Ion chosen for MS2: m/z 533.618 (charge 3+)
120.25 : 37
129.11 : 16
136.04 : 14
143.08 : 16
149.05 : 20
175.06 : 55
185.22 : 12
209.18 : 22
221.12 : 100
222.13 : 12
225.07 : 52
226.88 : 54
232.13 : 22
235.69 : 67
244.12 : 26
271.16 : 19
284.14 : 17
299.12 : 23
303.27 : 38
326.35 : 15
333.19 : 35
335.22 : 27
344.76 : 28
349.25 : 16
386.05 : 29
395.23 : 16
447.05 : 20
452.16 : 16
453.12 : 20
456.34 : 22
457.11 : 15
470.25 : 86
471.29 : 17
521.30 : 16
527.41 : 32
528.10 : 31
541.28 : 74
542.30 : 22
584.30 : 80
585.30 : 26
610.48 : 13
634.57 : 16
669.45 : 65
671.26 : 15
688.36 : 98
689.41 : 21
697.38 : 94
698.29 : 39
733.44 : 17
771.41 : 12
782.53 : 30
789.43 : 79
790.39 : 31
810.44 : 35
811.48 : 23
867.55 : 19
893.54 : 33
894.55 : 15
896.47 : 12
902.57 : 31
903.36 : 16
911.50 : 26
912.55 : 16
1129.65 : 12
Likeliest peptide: SRPGEGILTFAHTGR 0.99
Bond coverage: 10 of 14
Neutral mass: 1597.832 Da
Order not shown by the fragments: S1-R2, P3-G6
Peak identities: 688.36: y6+, 697.38: b7+, 470.25: y4+, 584.30: b6+, 789.43: y7+, 541.28: y5+, 235.69: y4++, 175.06: y1+, 698.29: b7+ iso1, 120.25: imm(F), 810.44: b8+, 333.19: y3+, 790.39: y7+ iso1, 902.57: y8+, 344.76: y6++, 585.30: b6+ iso1, 244.12: b2+, 911.50: b9+, 811.48: b8+ iso1, 456.34: b9++, 542.30: y5+ iso1, 232.13: y2+, 689.41: y6+ iso1, 271.16: y5++, 471.29: y4+ iso1, 452.16: y8++ or y4-H2O+, 395.23: y7++, 912.55: b9+ iso1, 349.25: b7++, 771.41: y7-H2O+, 1129.65: b11+

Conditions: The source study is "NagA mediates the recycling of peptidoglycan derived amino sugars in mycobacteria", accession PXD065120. The sample originates from Mycolicibacterium smegmatis. Experimental condition: material: whole cells; medium: Middlebrook 7H9; time: mid-exponential phase (OD600 0.8); genotype: nagA deletion mutant. Protease: trypsin. Note that the instrument was Orbitrap Fusion. Fragment masses are of low resolution, good to about 0.5 m/z.